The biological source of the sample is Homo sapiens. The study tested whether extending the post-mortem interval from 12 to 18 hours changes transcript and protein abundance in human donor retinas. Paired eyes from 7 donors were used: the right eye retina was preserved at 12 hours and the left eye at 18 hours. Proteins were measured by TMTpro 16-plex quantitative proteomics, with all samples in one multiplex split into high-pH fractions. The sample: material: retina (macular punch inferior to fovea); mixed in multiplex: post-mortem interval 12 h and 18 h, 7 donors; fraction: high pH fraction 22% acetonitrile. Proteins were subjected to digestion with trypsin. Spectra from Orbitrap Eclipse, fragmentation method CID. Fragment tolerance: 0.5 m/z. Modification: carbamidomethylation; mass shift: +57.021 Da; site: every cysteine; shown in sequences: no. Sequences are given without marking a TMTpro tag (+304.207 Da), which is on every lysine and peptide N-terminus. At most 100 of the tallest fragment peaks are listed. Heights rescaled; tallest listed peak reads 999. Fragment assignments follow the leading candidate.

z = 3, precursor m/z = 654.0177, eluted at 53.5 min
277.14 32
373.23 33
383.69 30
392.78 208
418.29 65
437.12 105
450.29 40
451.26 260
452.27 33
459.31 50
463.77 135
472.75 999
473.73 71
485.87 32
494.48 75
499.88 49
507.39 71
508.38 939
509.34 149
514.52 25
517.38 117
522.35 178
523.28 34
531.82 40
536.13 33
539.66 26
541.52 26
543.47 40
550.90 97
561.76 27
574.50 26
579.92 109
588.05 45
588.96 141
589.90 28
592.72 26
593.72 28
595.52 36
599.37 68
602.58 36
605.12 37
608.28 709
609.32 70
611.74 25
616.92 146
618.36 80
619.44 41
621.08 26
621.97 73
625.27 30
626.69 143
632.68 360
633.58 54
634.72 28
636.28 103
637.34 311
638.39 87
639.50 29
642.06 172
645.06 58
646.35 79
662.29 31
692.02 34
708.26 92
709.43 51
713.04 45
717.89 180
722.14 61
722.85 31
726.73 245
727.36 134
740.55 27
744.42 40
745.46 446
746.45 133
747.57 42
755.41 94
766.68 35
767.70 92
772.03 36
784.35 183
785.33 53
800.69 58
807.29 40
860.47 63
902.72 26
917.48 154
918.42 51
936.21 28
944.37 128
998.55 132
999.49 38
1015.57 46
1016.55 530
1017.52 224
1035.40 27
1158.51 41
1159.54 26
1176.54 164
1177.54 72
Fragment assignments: 451.26 -> y1 +K; 508.38 -> y2 +G; 637.34 -> y3 +E; 784.35 -> y4 +M(ox); 392.78 -> y4(2+); 944.37 -> y5 +C; 472.75 -> y5(2+); 522.35 -> y6(2+) +V; 550.90 -> y7(2+) +G; 608.28 -> y8(2+) +N(deam); 418.29 -> b1 +I; 517.38 -> b2 +V; 646.35 -> b3 +E; 745.46 -> b4 +V; 860.47 -> b5 +N(deam); 917.48 -> b6 +G; 1016.55 -> b7 +V; 1176.54 -> b8 +C; 588.96 -> b8(2+); 726.73 -> b10(2+) +M(ox)E; 755.41 -> b11(2+) +G; 998.55 -> b7-18; 579.92 -> b8-18(2+); 717.89 -> b10-18(2+); 618.36 -> a3; 452.27 -> y1+i; 509.34 -> y2+i; 638.39 -> y3+i; 746.45 -> b4+i; 785.33 -> y4+i; 918.42 -> b6+i; 1017.52 -> b7+i; 1177.54 -> b8+i
Ranking:
- IVEVN(deam)GVCM(ox)EGK	firm
Chemical formula: C71[13C]14H144N16[15N]4O27S2; Theoretical neutral mass: 1959.0302 Da; Precursor error: +0.5 ppm; Bonds covered: 11 of 11; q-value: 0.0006; Protein match: Na(+)/H(+) exchange regulatory cofactor NHE-RF1 (NHERF1, O14745); Species: Homo sapiens; Neutral mass: 1959.031 Da; Residues the ladder does not order: none